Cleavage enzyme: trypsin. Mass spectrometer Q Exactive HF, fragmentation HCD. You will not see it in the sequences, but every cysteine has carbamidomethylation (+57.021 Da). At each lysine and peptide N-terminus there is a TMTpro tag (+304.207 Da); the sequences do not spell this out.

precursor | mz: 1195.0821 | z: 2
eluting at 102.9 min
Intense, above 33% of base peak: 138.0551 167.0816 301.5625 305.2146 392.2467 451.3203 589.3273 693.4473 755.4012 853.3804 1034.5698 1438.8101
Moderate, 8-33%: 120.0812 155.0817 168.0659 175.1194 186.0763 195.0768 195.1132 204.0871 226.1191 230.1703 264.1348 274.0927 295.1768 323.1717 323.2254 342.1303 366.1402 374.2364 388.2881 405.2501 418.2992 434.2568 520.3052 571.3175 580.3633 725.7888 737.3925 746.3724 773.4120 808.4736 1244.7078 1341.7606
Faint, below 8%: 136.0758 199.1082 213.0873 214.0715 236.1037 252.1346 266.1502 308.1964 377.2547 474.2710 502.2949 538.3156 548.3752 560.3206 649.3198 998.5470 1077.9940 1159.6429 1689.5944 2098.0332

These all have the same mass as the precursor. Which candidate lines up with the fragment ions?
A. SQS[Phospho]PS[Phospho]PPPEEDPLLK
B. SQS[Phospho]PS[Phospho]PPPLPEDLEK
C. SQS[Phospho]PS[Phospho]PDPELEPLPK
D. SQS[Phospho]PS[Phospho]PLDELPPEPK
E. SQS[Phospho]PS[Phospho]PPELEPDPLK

B, i.e. SQS[Phospho]PS[Phospho]PPPLPEDLEK. Count the b and y ions that match: 6 for A, 10 for B, 6 for C, 6 for D and 6 for E.

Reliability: confident
Fragment matches: {"tag ion": 305.2146, "PPL internal": 308.1964, "PED internal": 342.1303, "b1": 392.2467, "PPPL internal": 405.2501, "y1": 451.3203, "b2-H2O": 502.2949, "b2": 520.3052, "y2": 580.3633, "b3-H3PO4": 589.3273, "PPLPED internal": 649.3198, "y3": 693.4473, "y4": 808.4736, "b5-H3PO4": 853.3804, "y6": 1034.5698, "y8": 1244.7078, "y9": 1341.7606, "y10": 1438.8101}